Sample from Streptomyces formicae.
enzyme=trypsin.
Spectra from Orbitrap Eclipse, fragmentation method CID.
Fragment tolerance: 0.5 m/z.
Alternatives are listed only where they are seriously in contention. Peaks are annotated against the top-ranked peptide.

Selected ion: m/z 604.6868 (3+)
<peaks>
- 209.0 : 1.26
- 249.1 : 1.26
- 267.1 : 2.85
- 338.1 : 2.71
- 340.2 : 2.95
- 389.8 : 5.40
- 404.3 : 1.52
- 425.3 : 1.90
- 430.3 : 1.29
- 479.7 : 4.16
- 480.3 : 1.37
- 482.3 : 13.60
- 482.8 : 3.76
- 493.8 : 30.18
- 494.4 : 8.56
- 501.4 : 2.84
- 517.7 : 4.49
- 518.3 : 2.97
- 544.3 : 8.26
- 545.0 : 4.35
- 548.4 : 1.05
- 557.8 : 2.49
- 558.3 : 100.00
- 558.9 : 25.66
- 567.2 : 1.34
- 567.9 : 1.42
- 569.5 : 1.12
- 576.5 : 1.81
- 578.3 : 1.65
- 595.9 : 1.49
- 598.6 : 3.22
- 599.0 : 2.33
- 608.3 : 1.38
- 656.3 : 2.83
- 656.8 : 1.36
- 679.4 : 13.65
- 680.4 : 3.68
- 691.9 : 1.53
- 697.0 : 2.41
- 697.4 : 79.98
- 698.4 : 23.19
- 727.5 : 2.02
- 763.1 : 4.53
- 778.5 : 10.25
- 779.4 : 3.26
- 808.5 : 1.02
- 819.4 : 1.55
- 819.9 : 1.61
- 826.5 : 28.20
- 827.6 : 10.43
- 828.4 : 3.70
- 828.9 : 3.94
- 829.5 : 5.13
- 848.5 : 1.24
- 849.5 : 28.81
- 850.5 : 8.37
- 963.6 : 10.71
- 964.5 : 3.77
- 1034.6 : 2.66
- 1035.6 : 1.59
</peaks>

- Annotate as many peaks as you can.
  501.4: y5; 697.4: y7 +PV; 826.5: y8 +E; 963.6: y9 +H; 482.3: y9++; 1034.6: y10 +A; 517.7: y10++; 679.4: b4; 778.5: b5 +V; 849.5: b6 +A; 493.8: b7++ +H; 558.3: b8++ +E; 656.3: b10++ +PV; 727.5: b12++ +AA; 763.1: b13++ +A; 698.4: y7 iso1; 779.4: b5 iso1; 827.6: y8 iso1; 850.5: b6 iso1; 964.5: y9 iso1; 1035.6: y10 iso1

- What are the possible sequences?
  [TMTpro]-VGFAVAHEPVAAALR - very strong, 99%

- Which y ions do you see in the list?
  y5, y7, y8, y9 and y10.